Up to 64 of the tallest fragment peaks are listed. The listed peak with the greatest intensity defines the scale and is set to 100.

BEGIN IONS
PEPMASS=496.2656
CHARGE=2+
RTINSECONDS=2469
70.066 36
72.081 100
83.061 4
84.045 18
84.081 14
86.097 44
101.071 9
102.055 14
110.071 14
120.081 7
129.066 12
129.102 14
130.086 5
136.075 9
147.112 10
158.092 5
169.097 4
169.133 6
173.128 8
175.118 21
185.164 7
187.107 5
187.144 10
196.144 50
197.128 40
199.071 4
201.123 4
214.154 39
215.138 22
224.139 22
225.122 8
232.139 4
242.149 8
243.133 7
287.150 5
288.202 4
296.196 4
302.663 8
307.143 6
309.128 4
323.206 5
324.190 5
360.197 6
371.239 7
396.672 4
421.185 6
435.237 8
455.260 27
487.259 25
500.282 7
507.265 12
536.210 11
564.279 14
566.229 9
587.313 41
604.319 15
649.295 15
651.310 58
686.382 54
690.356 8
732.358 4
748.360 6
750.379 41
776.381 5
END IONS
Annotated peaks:
175.12	y1 +R
288.20	y2 +L
435.24	y3 +M[Oxidation]
564.28	y4 +E
651.31	y5 +S
750.38	y6 +V
242.15	b2 +QI
158.09	y1-17
371.24	y3-64
500.28	y4-64
587.31	y5-64
686.38	y6-64
224.14	b2-18
225.12	b2-17
323.21	b3-18
324.19	b3-17
101.07	a1
214.15	a2
487.26	p-18^2
169.10	VS-18 internal
187.11	VS internal
72.08	immonium V
84.05	immonium E-18
86.10	immonium L/I
102.06	immonium E
Call: QIVSEM[Oxidation]LR, 99%
Mods: oxidation on M6
Chemical formula: C41H74N12O14S
Cleavages seen: 6 of 7
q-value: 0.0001
Stretches of unproven order: Q1-I2

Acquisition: Species: Mus musculus. Recorded for this sample: material: whole brain; genotype: wild type (Grb2 fl/fl control). Cleaved with trypsin. Fragmentation was carried out by HCD, with Q Exactive Plus as the instrument.